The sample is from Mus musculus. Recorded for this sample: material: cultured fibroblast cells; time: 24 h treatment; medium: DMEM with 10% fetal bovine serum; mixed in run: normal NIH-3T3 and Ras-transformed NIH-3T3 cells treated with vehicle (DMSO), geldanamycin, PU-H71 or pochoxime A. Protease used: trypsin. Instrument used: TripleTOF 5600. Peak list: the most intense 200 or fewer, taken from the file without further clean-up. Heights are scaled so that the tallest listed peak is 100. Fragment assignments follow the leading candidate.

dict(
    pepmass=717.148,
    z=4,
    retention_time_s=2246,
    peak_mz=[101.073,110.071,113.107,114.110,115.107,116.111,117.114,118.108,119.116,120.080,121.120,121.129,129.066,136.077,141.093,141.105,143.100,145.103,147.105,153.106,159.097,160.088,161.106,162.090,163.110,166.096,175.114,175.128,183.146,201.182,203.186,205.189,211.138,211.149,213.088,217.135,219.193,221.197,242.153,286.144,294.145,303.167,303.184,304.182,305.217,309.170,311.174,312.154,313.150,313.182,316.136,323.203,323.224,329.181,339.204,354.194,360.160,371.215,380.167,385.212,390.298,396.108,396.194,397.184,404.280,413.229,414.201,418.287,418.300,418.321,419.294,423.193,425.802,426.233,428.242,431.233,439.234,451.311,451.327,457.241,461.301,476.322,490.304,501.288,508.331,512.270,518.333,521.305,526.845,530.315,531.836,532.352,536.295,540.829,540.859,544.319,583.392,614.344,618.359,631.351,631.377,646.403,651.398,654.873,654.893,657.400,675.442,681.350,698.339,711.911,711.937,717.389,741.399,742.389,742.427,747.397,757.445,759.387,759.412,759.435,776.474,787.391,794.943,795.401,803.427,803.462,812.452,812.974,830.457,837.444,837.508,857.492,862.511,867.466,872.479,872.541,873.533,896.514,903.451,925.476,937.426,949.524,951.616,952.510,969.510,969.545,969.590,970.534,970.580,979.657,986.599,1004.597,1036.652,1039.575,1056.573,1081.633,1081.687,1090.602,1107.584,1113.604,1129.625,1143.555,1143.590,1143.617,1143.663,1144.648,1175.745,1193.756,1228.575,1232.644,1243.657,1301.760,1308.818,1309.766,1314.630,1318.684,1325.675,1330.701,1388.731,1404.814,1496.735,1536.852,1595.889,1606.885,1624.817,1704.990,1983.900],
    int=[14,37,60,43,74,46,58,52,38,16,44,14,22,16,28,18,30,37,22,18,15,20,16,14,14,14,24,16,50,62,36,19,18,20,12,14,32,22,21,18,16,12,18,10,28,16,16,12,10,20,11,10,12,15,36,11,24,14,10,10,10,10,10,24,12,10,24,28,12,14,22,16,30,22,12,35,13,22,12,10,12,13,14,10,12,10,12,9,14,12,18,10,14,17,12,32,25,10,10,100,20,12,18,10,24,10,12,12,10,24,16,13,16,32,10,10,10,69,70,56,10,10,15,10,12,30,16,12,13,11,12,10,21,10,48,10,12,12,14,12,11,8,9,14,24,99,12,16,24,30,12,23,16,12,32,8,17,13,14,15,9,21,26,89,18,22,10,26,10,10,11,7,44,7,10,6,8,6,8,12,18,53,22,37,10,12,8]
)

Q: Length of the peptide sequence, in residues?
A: 20 residues long.

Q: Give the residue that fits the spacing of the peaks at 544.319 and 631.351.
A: Subtraction gives 87.032, which matches the residue mass of serine (S) (87.032).

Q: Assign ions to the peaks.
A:
113.107: reporter ion
114.110: reporter ion
115.107: reporter ion
116.111: reporter ion
117.114: reporter ion
118.108: reporter ion
119.116: reporter ion
121.120: reporter ion
329.181: internal LQS
339.204: internal PLQ
390.298: a1
414.201: y3-NH3
418.300: b1
425.802: b2++
426.233: internal SPLQ
428.242: y7-NH3++
431.233: y3
457.241: internal QSLQ
531.836: b4-H2O++
544.319: y4
631.351: y5
654.893: b6++
711.937: b7++
741.399: y6-H2O
742.389: y6-NH3
759.412: y6
803.462: b9-H2O++
812.452: b9++
872.479: y7
896.514: b11-H2O++
952.510: y8-NH3
969.545: y8
979.657: b3
1056.573: y9
1143.617: y10
1175.745: b5-H2O
1193.756: b5
1308.818: b6
1404.814: b7-H2O
1536.852: b8
1606.885: b9-NH3
1704.990: b10-H2O

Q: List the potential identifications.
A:
- (itraq8)-LK(itraq8)ETIDNNSVSSPLQSLQQR	99%

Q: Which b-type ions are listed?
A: b1, b2, b3, b5, b6, b7, b8 and b9.

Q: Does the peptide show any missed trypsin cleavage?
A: n = 1; after K2.

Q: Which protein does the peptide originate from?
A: Eukaryotic translation initiation factor 3 subunit E (Eif3e, P60229), residues 192 to 211.